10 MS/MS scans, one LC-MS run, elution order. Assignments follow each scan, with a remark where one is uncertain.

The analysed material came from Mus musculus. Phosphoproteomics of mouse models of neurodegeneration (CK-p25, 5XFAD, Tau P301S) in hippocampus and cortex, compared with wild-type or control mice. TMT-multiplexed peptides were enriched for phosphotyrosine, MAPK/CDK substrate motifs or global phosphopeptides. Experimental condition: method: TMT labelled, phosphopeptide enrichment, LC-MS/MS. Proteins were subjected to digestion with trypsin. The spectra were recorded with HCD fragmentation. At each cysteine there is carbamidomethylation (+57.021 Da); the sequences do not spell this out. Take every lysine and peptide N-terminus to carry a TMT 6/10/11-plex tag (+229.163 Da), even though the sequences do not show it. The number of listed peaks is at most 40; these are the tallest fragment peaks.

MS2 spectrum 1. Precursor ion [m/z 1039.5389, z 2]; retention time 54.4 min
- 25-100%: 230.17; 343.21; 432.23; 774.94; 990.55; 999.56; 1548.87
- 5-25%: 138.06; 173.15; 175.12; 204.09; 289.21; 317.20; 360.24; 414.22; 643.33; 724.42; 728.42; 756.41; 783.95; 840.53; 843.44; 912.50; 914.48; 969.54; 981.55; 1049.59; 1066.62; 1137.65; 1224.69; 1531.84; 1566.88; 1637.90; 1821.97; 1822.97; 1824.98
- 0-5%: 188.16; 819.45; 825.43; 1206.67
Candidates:
* SDPNLSAPEKAS(ph)PAR 0.99
Modifications: phosphorylation on S12
Formula: C80[13C]8H147N22[15N]2O31P
Explained intensity: 75%
Bond coverage: 8 of 14
Observed mass: 2077.063 Da
Peak labels:
175.12 → y_1
230.17 → cleaved tag
289.21 → a_1
317.20 → b_1
343.21 → y_3
414.22 → b_2-H2O
432.23 → b_2
643.33 → b_4
728.42 → a_5
756.41 → b_5
774.94 → y_13-H3PO4++
819.45 → b_12-H3PO4++
825.43 → b_6-H2O
840.53 → y_6-H3PO4
843.44 → b_6
914.48 → b_7
990.55 → parent-H3PO4++
1066.62 → y_8-H3PO4
1137.65 → y_9-H3PO4
1224.69 → y_10-H3PO4
1548.87 → y_13-H3PO4
1637.90 → b_12-H3PO4

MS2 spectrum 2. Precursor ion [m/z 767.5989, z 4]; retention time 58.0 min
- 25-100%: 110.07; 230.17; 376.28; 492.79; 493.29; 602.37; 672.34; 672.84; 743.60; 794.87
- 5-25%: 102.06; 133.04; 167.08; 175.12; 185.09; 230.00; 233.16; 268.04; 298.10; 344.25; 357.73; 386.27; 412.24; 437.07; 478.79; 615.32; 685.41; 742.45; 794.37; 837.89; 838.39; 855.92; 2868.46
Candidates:
* RPSTAIEEDDEDSPSECHT(ph)PEK 0.85
* another sequence or form 0.15
Modifications: phosphorylation on T19
Formula: C117[13C]8H198N31[15N]2O52PS
Explained intensity: 69%
Bond coverage: 8 of 21
Observed mass: 3066.366 Da
Peak labels:
102.06 → imm. E
110.07 → imm. H
133.04 → imm. C(cam)
167.08 → internal PS-H2O
185.09 → internal PS
230.17 → cleaved tag
298.10 → internal CH
376.28 → y_1
386.27 → b_1
492.79 → b_7++
493.29 → b_7++ 13C
602.37 → y_3
672.34 → b_10++
672.84 → b_10++ 13C
685.41 → y_4-H3PO4
742.45 → b_5
794.37 → b_12++
837.89 → b_13++
838.39 → b_13++ 13C

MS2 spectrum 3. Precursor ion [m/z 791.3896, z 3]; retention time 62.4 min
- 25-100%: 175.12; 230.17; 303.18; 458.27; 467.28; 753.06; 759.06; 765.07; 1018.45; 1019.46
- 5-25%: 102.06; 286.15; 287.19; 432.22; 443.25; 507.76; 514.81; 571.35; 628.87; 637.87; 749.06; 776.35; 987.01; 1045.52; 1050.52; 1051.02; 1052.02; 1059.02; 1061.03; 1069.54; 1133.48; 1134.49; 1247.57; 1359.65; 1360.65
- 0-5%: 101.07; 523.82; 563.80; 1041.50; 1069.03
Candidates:
* GSS(ph)KDLLDNQSQEEQR 0.55
* GS(ph)SKDLLDNQSQEEQR 0.40
The site of the modification is ambiguous.
Observed mass: 2371.147 Da
Peak labels, taking the likeliest candidate:
101.07 → imm. Q
102.06 → imm. E
175.12 → y_1
230.17 → cleaved tag
286.15 → y_2-NH3
287.19 → b_1
303.18 → y_2
432.22 → y_3
443.25 → b_3-H3PO4
458.27 → b_5-H3PO4++
514.81 → b_6-H3PO4++
563.80 → b_6++
571.35 → b_7-H3PO4++
628.87 → b_8-H3PO4++
776.35 → y_6
1018.45 → y_8
1019.46 → y_8 13C
1133.48 → y_9
1359.65 → y_11
1360.65 → y_11 13C

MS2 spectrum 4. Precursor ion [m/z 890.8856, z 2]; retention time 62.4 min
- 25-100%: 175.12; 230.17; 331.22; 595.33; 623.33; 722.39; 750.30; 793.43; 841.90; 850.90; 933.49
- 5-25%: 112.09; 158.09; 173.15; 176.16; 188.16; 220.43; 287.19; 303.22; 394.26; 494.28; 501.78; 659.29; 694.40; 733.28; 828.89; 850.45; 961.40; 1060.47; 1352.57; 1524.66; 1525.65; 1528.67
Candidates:
* TYEVAGT(ph)PCCSAR 0.99
Modifications: phosphorylation on T7
Formula: C67[13C]4H115N19[15N]O27PS2
Explained intensity: 78%
Bond coverage: 8 of 12
Observed mass: 1779.757 Da
Peak labels:
112.09 → imm. R-NH3
158.09 → y_1-NH3
175.12 → y_1
230.17 → cleaved tag
303.22 → a_1
331.22 → b_1
494.28 → b_2
595.33 → a_3
623.33 → b_3
694.40 → a_4
722.39 → b_4
733.28 → y_6-NH3
750.30 → y_6
793.43 → b_5
841.90 → parent-H3PO4++
850.45 → b_6
933.49 → b_7-H3PO4
961.40 → y_9-H3PO4
1060.47 → y_10-H3PO4
1352.57 → y_12-H3PO4

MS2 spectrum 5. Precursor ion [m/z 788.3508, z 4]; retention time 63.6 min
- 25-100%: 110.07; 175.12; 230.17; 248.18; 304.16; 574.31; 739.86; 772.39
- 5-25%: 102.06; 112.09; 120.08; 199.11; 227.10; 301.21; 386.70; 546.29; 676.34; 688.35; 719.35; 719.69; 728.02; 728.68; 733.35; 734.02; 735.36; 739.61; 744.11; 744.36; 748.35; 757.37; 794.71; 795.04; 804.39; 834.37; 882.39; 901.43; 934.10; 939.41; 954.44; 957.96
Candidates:
* ASADNS(ph)PGRGSRDGSTGSS(ph)LEPELEER 0.20
* ASADNS(ph)PGRGSRDGSTGS(ph)SLEPELEER 0.20
* ASADNS(ph)PGRGSRDGS(ph)TGSSLEPELEER 0.20
* ASADNS(ph)PGRGSRDGST(ph)GSSLEPELEER 0.15
* another sequence or form 0.25
The site of the modification is ambiguous.
Observed mass: 3149.374 Da
Peak labels, taking the likeliest candidate:
102.06 → imm. E
112.09 → imm. R-NH3
175.12 → y_1
230.17 → cleaved tag
301.21 → b_1
304.16 → y_2
386.70 → y_6++
546.29 → y_4
574.31 → b_4
688.35 → b_5
757.37 → b_6-H3PO4
772.39 → y_6
901.43 → y_7

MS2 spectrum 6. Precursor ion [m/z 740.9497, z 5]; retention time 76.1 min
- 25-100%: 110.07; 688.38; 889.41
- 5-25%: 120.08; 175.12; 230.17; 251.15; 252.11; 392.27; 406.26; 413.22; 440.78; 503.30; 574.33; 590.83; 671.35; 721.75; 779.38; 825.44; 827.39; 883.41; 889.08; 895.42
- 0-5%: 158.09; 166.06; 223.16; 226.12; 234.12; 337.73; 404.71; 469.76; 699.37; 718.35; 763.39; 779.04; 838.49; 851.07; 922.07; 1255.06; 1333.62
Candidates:
* KSHS(ph)ANDSEEFFREDDSGADLHNATNLR 0.80
* KS(ph)HSANDSEEFFREDDSGADLHNATNLR 0.10
* another sequence or form 0.10
The site of the modification is ambiguous.
Observed mass: 3699.712 Da
Peak labels, taking the likeliest candidate:
110.07 → imm. H
120.08 → imm. F
158.09 → y_1-NH3
175.12 → y_1
223.16 → internal LH-CO
230.17 → cleaved tag
251.15 → internal LH
252.11 → internal HN
337.73 → b_2++
404.71 → y_7-NH3++
406.26 → b_3++
413.22 → y_7++
440.78 → b_4-H3PO4++
469.76 → y_8++
503.30 → y_4
574.33 → y_5
590.83 → b_7-H3PO4++
671.35 → y_6-NH3
688.38 → y_6
763.39 → b_10-H3PO4++
825.44 → y_7

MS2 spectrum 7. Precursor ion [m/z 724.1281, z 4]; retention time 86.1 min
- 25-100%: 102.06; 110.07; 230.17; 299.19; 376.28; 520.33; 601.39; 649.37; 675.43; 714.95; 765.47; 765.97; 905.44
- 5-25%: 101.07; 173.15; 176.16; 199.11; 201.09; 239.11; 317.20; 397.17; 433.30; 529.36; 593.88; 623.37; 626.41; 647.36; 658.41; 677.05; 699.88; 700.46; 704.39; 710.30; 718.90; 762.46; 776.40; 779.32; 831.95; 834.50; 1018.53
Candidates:
* S(ph)PSESAEETHTLEEKVPQK 0.75
* SPS(ph)ESAEETHTLEEKVPQK 0.20
The site of the modification is ambiguous.
Observed mass: 2892.483 Da
Peak labels, taking the likeliest candidate:
101.07 → imm. Q
102.06 → imm. E
110.07 → imm. H
230.17 → cleaved tag
376.28 → y_1
397.17 → b_1
529.36 → y_5++
593.88 → y_6++
601.39 → y_3
658.41 → y_7++
700.46 → y_4
710.30 → b_4
714.95 → y_8++
765.47 → y_9++
765.97 → y_9++ 13C
779.32 → b_5-H2O

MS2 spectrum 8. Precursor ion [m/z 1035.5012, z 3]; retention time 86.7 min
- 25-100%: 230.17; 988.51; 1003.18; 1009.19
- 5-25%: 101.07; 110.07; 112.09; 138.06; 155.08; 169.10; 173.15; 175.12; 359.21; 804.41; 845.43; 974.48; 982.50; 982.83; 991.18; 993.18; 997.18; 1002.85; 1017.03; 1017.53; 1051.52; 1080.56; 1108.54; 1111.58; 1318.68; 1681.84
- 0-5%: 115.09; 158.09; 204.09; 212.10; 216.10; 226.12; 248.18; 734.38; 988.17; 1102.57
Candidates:
* ESSRDTS(ph)PVRSFQPLGPGYGISQSSR 0.75
* ESSRDT(ph)SPVRSFQPLGPGYGISQSSR 0.10
* another sequence or form 0.15
The site of the modification is ambiguous.
Observed mass: 3103.482 Da
Peak labels, taking the likeliest candidate:
101.07 → imm. Q
112.09 → imm. R-NH3
158.09 → y_1-NH3
175.12 → y_1
230.17 → cleaved tag
359.21 → b_1
734.38 → y_7
804.41 → b_5
974.48 → b_7-H3PO4
1002.85 → parent-H3PO4+++
1017.03 → y_19++
1017.53 → y_19++ 13C
1051.52 → y_10
1108.54 → y_11
1318.68 → y_13

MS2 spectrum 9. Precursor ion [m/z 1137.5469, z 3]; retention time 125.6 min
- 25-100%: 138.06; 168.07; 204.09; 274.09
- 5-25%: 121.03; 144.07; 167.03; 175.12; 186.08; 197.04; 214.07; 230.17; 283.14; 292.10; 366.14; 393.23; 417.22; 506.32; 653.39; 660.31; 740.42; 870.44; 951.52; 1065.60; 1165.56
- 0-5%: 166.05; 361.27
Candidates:
* YIFSPGGLSESPGQLEQQPES(ph)PLNENQR 0.85
* another sequence or form 0.15
Modifications: phosphorylation on S21
Formula: C142[13C]4H226N38[15N]O53P
Explained intensity: 28%
Bond coverage: 9 of 27
Observed mass: 3409.619 Da
Peak labels:
175.12 → y_1
230.17 → cleaved tag
283.14 → internal PGQ
393.23 → b_1
417.22 → y_3
506.32 → b_2
653.39 → b_3
660.31 → y_5
740.42 → b_4
870.44 → y_7
951.52 → b_7
1165.56 → y_10-H3PO4

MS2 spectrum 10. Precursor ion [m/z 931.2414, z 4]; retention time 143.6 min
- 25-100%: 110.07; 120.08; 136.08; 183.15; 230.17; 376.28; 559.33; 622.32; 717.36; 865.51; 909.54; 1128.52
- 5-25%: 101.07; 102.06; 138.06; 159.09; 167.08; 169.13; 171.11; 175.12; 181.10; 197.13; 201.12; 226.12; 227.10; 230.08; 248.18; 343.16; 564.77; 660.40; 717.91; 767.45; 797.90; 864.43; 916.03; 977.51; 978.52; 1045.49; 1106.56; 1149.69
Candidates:
* SLEPCDNT(ph)PIIDNITPVVDGISAEKEK 0.90
Modifications: phosphorylation on T8
Formula: C150[13C]12H269N35[15N]3O56PS
Explained intensity: 38%
Bond coverage: 9 of 26
Observed mass: 3720.936 Da
Peak labels:
102.06 → imm. E
230.17 → cleaved tag
343.16 → internal IDN
376.28 → y_1
559.33 → b_3
660.40 → y_8++
717.91 → y_9++
767.45 → y_10++
865.51 → y_12++
916.03 → y_13++
1045.49 → b_7
1128.52 → b_8-H3PO4
1149.69 → y_6